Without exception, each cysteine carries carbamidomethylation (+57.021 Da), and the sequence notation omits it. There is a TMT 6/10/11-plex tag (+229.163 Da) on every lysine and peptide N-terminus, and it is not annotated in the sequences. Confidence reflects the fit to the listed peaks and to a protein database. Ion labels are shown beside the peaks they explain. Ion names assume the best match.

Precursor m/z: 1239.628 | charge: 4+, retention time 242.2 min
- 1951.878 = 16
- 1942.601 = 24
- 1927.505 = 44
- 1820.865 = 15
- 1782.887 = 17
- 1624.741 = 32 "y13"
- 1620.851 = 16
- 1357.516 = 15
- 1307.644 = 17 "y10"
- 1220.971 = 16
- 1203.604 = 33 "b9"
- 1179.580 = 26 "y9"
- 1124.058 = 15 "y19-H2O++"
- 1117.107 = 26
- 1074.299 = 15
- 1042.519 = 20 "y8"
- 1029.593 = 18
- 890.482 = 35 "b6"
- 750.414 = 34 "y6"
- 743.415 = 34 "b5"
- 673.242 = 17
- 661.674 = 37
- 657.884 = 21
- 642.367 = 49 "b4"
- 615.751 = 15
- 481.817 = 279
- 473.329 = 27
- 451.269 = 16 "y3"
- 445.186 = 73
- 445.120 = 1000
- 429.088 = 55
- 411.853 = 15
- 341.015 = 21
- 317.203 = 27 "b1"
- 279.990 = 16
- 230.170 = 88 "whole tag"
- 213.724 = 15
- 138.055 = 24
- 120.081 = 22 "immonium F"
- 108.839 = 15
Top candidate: SPIDTFPTDPIKESSWPQGFGQLTQLGMEQHYELGEYIR isolated at M+2 [high, 90%]
Modifications: only the fixed ones; Elemental formula: C219[13C]8H340N52[15N]2O68S; Share of listed intensity explained: 19%; Bonds covered: 11 of 38; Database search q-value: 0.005; From protein: Prostatic acid phosphatase (ACP3, P15309); Neutral mass: 4954.483 Da (M+2 peak); Residues whose order the peaks leave open: P2-D4, P7-D9, P10-L26, G27-E29, Y32-E33, L34-E36, Y37-R39

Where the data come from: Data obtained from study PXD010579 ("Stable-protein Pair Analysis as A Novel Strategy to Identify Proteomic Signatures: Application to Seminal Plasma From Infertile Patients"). This one is from Homo sapiens. Recorded for this sample: material: seminal plasma. The protease here was trypsin. The instrument was LTQ Orbitrap Velos, and the fragmentation method was HCD.